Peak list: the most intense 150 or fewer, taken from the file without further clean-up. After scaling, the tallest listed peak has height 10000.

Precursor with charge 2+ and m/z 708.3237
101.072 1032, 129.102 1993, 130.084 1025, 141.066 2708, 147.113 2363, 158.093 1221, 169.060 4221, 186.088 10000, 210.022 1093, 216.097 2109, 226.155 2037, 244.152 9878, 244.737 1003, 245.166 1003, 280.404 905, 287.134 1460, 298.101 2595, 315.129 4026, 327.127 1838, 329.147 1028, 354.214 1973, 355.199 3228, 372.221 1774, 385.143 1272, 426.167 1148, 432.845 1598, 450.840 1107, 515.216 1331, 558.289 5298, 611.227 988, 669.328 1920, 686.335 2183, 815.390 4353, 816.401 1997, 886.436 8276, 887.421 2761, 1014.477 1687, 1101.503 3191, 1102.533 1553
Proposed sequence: ANESQAEQGEQPK
Probability: 99%
Modifications: none; Elemental formula: C56H90N18O25; Calculated mass: 1414.6325 Da; Precursor error: +0.3 ppm; Cleavages seen: 9 of 12; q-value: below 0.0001; Protein: Choline binding protein A (cbpA, A0A0H2US50); Protein positions: 53-65; Taxon: Streptococcus pneumoniae; Neutral mass: 1414.633 Da; Residues the ladder does not order: A1-N2, G9-E10, Q11-P12
Matched peaks: 147.113 y1; 372.221 y3; 558.289 y5; 686.335 y6; 815.390 y7; 886.436 y8; 1014.477 y9; 1101.503 y10; 186.088 b2; 315.129 b3; 129.102 y1-H2O; 130.084 y1-NH3; 226.155 y2-H2O; 354.214 y3-H2O; 355.199 y3-NH3; 669.328 y6-NH3; 169.060 b2-NH3; 298.101 b3-NH3; 385.143 b4-NH3; 158.093 a2; 287.134 a3; 216.097 SQ internal; 329.147 QAE internal; 101.072 Imm-Q

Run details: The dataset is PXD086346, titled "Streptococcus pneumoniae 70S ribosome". Taxon: Streptococcus pneumoniae TIGR4. The sample: strain: TIGR4; material: purified 70S ribosome; genotype: wild type; extract: in-gel trypsin digest, three gel slices. The protein sample was treated with trypsin for digestion. Instrument used: Q Exactive HF.